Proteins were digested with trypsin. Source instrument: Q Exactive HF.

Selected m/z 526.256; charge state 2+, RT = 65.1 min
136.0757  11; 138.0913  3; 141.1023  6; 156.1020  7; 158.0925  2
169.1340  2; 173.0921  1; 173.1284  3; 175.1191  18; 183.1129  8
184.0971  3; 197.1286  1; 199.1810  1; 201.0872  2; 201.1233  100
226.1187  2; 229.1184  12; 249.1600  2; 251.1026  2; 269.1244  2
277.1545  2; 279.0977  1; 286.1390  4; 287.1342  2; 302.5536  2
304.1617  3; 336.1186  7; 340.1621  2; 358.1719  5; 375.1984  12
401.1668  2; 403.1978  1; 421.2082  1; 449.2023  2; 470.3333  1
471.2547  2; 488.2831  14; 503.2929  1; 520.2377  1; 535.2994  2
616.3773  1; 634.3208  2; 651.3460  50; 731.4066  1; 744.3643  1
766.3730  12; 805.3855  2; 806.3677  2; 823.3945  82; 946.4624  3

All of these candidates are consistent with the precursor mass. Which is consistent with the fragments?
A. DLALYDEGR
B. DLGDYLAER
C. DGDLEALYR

Final answer: B, DLGDYLAER.

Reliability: secure
What each peak is: {"immonium Y": 136.0757, "y1-NH3": 158.0925, "AE-CO internal": 173.0921, "y1": 175.1191, "AE internal": 201.0872, "a2": 201.1233, "b2": 229.1184, "YL-CO internal": 249.1600, "DY-CO internal": 251.1026, "YL internal": 277.1545, "DY internal": 279.0977, "b3": 286.1390, "y2-NH3": 287.1342, "y2": 304.1617, "GDY internal": 336.1186, "y3-NH3": 358.1719, "y3": 375.1984, "b4": 401.1668, "y7-H2O++": 403.1978, "LGDY internal": 449.2023, "y4-NH3": 471.2547, "y4": 488.2831, "y5-NH3": 634.3208, "y5": 651.3460, "y6": 766.3730, "y7-H2O": 805.3855, "y7-NH3": 806.3677, "y7": 823.3945}